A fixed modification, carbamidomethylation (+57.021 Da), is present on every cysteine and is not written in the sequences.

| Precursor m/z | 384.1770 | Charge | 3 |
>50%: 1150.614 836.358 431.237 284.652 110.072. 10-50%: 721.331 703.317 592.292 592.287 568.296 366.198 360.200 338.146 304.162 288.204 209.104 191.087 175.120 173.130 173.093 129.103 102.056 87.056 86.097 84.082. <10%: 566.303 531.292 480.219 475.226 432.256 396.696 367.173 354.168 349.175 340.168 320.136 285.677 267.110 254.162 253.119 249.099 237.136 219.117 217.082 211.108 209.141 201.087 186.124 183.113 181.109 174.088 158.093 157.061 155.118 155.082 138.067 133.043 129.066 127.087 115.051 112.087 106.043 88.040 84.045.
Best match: NSIDECKER
Probability: 0.99
Close rivals: n/a
Modifications: only the fixed ones
Elemental formula: C44H75N15O19S
Monoisotopic mass: 1149.5084 Da
Precursor mass error: +0.6 ppm
Share of listed intensity explained: 32%
Bond coverage: 7 of 8
Protein: DNA-directed RNA polymerase subunit beta (rpoB, A0ABY3Z409)
Location: 105-113
Organism: Streptomyces rimosus
Annotated peaks:
84.045 → immonium E-18
84.082 → immonium K-17
86.097 → immonium L/I
87.056 → a1
88.040 → immonium D
102.056 → immonium E
112.087 → immonium R-17
133.043 → immonium C(cam)
158.093 → y1-17
174.088 → a2
175.120 → y1
304.162 → y2
432.256 → y3
475.226 → y7(2+)
592.287 → y4
703.317 → y5-18
721.331 → y5
836.358 → y6

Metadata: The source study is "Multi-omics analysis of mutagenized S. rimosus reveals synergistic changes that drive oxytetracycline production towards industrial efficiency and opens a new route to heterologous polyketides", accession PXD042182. The sample material stems from Streptomyces rimosus subsp. rimosus. Conditions of this sample: material: cells. The protease here was trypsin. The measurements were made on Q Exactive HF. Where isotope peaks gave a fragment's charge, it was converted to its singly charged m/z.